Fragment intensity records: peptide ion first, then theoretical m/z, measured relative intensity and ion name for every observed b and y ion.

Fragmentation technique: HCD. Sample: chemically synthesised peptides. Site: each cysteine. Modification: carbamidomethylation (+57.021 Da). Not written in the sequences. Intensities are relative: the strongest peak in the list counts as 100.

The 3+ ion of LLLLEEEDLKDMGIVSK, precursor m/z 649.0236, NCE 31
(147.113 19) [y1]
(227.175 100) [b2]
(234.145 33) [y2]
(333.213 14) [y3]
(340.259 18) [b3]
(495.786 3) [y9^2]
(503.319 6) [y5]
(617.821 6) [y11^2]
(634.359 11) [y6]
(682.342 18) [y12^2]
(746.864 39) [y13^2]
(749.386 14) [y7]
(750.387 6) [b13^2]
(803.406 60) [y14^2]
(856.463 9) [b15^2]
(859.948 72) [y15^2]
(877.481 15) [y8]
(916.490 15) [y16^2]
(990.565 6) [y9]
(1105.592 7) [y10]
(1234.635 8) [y11]
(1363.677 8) [y12]
(1492.720 7) [y13]

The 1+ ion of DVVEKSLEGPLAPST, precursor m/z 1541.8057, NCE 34
(207.098 4) [y2]
(215.103 69) [b2]
(304.150 100) [y3]
(314.171 88) [b3]
(375.187 25) [y4]
(443.214 78) [b4]
(571.309 39) [b5]
(585.324 32) [y6]
(642.346 48) [y7]
(658.341 94) [b6]
(771.425 42) [b7]
(884.472 3) [y9]
(900.467 61) [b8]
(957.489 32) [b9]
(971.504 8) [y10]
(1054.542 5) [b10]
(1099.599 12) [y11]
(1167.626 23) [b11]
(1228.642 6) [y12]
(1238.663 77) [b12]
(1335.715 3) [b13]
(1422.747 3) [b14]

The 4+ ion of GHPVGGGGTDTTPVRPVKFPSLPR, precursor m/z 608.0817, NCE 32
(175.119 2) [y1]
(195.088 96) [b2]
(272.172 5) [y2]
(285.174 35) [y5^2]
(292.140 4) [b3]
(358.708 8) [y6^2]
(385.256 2) [y3]
(391.209 8) [b4]
(418.188 2) [b10^2]
(448.230 3) [b5]
(464.954 6) [y12^3]
(468.712 4) [b11^2]
(472.288 16) [y4]
(472.290 16) [y8^2]
(505.252 2) [b6]
(562.273 4) [b7]
(569.341 57) [y5]
(619.295 8) [b8]
(648.401 2) [y11^2]
(661.365 1) [y19^3]
(680.373 7) [y20^3]
(696.927 100) [y12^2]
(713.395 6) [y21^3]
(716.409 7) [y6]
(720.342 5) [b9]
(745.746 36) [y22^3]
(747.451 19) [y13^2]
(797.975 24) [y14^2]
(835.369 8) [b10]
(844.504 2) [y7]
(855.489 15) [y15^2]
(857.455 6) [b18^2]
(906.012 4) [y16^2]
(934.523 4) [y17^2]
(936.417 4) [b11]
(963.034 4) [y18^2]
(991.545 5) [y19^2]
(1020.055 53) [y20^2]
(1040.625 4) [y9]
(1069.589 10) [y21^2]

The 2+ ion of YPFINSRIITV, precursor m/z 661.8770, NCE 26
(219.134 39) [y2]
(261.123 27) [b2]
(332.218 3) [y3]
(408.192 22) [b3]
(439.730 3) [b7^2]
(445.302 1) [y4]
(496.272 14) [b8^2]
(521.276 12) [b4]
(531.819 4) [y9^2]
(552.814 40) [b9^2]
(580.345 100) [y10^2]
(601.403 2) [y5]
(603.338 36) [b10^2]
(635.319 4) [b5]
(688.435 11) [y6]
(722.351 1) [b6]
(802.478 58) [y7]
(878.452 3) [b7]
(915.562 42) [y8]
(991.536 9) [b8]
(1062.631 67) [y9]
(1104.620 29) [b9]
(1159.683 12) [y10]
(1205.668 3) [b10]

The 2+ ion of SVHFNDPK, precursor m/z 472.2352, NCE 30
(147.113 10) [y1]
(187.108 2) [b2]
(244.166 100) [y2]
(324.167 23) [b3]
(359.193 1) [y3]
(379.185 7) [y6^2]
(399.182 1) [b7^2]
(428.719 1) [y7^2]
(471.235 7) [b4]
(473.235 2) [y4]
(585.278 3) [b5]
(620.304 7) [y5]
(700.305 40) [b6]
(757.363 7) [y6]

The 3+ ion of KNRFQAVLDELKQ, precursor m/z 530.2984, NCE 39
(147.076 100) [y1]
(273.661 5) [b4^2]
(275.171 47) [y2]
(337.690 10) [b5^2]
(373.208 38) [y6^2]
(373.209 38) [b6^2]
(388.255 10) [y3]
(422.742 41) [y7^2]
(422.743 41) [b7^2]
(479.285 16) [b8^2]
(517.298 8) [y4]
(536.799 59) [b9^2]
(601.320 18) [b10^2]
(632.325 13) [y5]
(674.373 18) [b5]
(745.409 39) [y6]
(745.410 39) [b6]
(844.477 24) [y7]
(844.479 24) [b7]
(957.563 7) [b8]
(1072.590 21) [b9]
(1201.632 22) [b10]

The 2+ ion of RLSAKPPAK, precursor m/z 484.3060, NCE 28
(147.113 100) [y1]
(315.203 14) [y3]
(327.208 35) [b6^2]
(375.735 27) [b7^2]
(411.253 94) [b8^2]
(412.255 77) [y4]
(556.357 96) [b5]
(821.499 24) [b8]

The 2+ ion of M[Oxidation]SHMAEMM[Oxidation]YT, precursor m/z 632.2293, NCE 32
(120.066 14) [y1]
(283.129 51) [y2]
(372.134 14) [b3]
(417.651 15) [b7^2]
(491.168 12) [b8^2]
(503.174 14) [b4]
(574.211 17) [b5]
(703.254 81) [b6]
(834.294 100) [b7]
(981.330 64) [b8]

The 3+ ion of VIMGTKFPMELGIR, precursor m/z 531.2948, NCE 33
(175.119 8) [y1]
(213.160 34) [b2]
(229.658 1) [y4^2]
(288.203 1) [y2]
(344.200 1) [b3]
(345.224 9) [y3]
(408.226 6) [y7^2]
(458.309 14) [y4]
(481.760 3) [y8^2]
(545.807 7) [y9^2]
(587.351 12) [y5]
(596.331 3) [y10^2]
(624.330 1) [b11^2]
(624.842 14) [y11^2]
(630.364 1) [b6]
(690.362 55) [y12^2]
(718.392 6) [y6]
(746.904 7) [y13^2]
(777.433 3) [b7]
(815.444 100) [y7]
(874.486 1) [b8]
(962.513 41) [y8]
(1090.608 4) [y9]
(1134.569 1) [b10]
(1191.655 1) [y10]
(1248.677 2) [y11]